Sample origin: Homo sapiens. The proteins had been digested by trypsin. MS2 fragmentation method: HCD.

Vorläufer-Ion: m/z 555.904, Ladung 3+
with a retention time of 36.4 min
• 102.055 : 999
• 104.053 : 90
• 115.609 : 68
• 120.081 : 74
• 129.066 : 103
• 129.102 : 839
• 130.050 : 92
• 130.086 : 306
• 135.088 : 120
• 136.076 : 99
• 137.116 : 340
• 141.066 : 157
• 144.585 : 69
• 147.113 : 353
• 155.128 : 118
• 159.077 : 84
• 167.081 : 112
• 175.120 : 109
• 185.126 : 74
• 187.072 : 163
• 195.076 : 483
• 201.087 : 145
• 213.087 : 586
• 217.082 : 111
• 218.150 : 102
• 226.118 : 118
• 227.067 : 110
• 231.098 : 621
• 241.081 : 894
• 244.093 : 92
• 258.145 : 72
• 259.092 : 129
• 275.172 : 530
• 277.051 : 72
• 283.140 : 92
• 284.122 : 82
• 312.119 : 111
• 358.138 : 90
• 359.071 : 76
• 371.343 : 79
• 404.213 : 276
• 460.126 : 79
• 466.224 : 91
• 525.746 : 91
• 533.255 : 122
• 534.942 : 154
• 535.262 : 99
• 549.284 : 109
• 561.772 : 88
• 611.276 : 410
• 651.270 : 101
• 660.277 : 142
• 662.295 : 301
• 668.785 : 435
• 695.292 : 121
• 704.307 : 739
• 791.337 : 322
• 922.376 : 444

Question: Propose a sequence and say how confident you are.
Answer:
* EEADGNKMEEEEGAK: 99%

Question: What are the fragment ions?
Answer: 147.113: y1 +K | 218.150: y2 +A | 275.172: y3 +G | 404.213: y4 +E | 533.255: y5 +E | 662.295: y6 +E | 791.337: y7 +E | 922.376: y8 +M | 525.746: y9++ +K | 611.276: y11++ +GN | 668.785: y12++ +D | 704.307: y13++ +A | 259.092: b2 +EE | 129.102: y1-H2O | 130.086: y1-NH3 | 258.145: y3-NH3 | 660.277: y12-NH3++ | 695.292: y13-H2O++ | 241.081: b2-H2O | 312.119: b3-H2O | 102.055: a1 | 231.098: a2 | 129.066: internal GA | 159.077: internal AD-CO | 187.072: internal AD | 201.087: internal EA | 244.093: internal ADG | 358.138: internal ADGN | 104.053: immonium M

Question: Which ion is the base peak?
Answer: The ion a1 accounts for m/z 102.055: the first residue (E), charge 1+, minus CO.

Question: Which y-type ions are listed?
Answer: y1, y2, y3, y4, y5, y6, y7, y8, y9, y11, y12 and y13.

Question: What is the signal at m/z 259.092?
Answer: That's b2 at m/z 259.092, in other words the first 2 residues (EE), charge 1+.

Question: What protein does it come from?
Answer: RRP12-like protein (RRP12, Q5JTH9), residues 1158 to 1172.